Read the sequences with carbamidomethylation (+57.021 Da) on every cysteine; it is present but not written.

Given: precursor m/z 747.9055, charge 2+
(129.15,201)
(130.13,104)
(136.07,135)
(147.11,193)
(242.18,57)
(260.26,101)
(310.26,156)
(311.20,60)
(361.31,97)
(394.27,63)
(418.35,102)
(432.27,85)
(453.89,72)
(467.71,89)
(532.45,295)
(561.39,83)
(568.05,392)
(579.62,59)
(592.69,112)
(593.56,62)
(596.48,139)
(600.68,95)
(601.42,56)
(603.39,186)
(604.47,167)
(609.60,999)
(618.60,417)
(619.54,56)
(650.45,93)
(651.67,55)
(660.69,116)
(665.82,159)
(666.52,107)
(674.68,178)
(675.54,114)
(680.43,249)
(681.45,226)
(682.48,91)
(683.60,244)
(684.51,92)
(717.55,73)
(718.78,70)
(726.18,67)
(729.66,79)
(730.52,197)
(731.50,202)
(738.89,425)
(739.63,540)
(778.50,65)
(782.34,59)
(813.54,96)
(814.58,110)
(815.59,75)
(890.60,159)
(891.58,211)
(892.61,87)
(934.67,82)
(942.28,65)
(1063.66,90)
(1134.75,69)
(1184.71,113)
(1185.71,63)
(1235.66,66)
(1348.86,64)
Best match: RPTGTHQGVEATLK
Est. probability: 98%
Other candidates: none
Modified residues: none | Intensity explained: 44% | Backbone bonds with an ion: 8 of 13 | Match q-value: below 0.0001 | Protein: Poly(ADP-ribose) polymerase and DNA-Ligase Zn-finger region domain-containing protein (TGME49_293510, A0A125YUF2) | Precursor neutral mass: 1493.796 Da
Ion assignments: 129.15 [a1 or y1-18], 147.11 [y1], 242.18 [y2-18], 260.26 [y2], 361.31 [y3], 394.27 [b4-18], 418.35 [b8(2+)], 432.27 [y4], 467.71 [b9(2+)], 532.45 [b10(2+)], 561.39 [y5], 568.05 [b11(2+)], 609.60 [b12-18(2+)], 618.60 [b12(2+)], 650.45 [b6], 717.55 [y7], 738.89 [prec-18(2+)], 778.50 [b7], 934.67 [b9], 1063.66 [b10], 1134.75 [b11], 1235.66 [b12], 1348.86 [b13]

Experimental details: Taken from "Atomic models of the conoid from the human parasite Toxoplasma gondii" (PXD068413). The sample derives from Toxoplasma gondii. Proteins were proteolysed with trypsin. Analysis was carried out on Orbitrap Eclipse. Low-resolution MS/MS; allow 0.5 m/z on fragment masses.